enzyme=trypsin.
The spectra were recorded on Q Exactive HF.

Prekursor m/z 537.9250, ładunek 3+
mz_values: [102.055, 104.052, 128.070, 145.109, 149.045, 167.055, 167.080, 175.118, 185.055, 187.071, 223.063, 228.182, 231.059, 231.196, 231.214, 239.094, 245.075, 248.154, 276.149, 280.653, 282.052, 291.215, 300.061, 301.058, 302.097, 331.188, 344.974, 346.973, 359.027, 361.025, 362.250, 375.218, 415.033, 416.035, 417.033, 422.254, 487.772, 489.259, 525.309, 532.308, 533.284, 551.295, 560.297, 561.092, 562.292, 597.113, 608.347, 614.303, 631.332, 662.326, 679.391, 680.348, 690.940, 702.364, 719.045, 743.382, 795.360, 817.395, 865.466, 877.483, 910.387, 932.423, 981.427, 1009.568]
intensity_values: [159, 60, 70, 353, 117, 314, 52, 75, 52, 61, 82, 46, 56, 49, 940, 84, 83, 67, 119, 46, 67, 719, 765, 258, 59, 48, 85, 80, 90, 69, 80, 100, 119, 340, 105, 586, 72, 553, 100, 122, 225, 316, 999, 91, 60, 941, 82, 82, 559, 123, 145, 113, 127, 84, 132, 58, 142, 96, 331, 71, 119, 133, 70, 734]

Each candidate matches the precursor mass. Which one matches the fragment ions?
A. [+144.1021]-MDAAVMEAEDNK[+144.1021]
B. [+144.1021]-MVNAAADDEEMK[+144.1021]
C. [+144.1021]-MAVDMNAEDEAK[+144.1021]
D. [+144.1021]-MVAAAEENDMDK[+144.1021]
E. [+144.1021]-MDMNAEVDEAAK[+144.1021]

Answer: B

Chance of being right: 0.99
Annotation: imm E = 102.06; imm M = 104.05; cleaved tag = 145.11; AD internal = 187.07; DD internal = 231.06; DE internal = 245.08; a1 = 248.15; b1 = 276.15; y1 = 291.22; ADD internal = 302.10; b2 = 375.22; y2 = 422.25; b3 = 489.26; y3-H2O = 533.28; y3 = 551.30; b4 = 560.30; b5-NH3 = 614.30; b5 = 631.33; y4-H2O = 662.33; b6 = 702.36; y5 = 795.36; b7 = 817.40; y6 = 910.39; b8 = 932.42; y7 = 981.43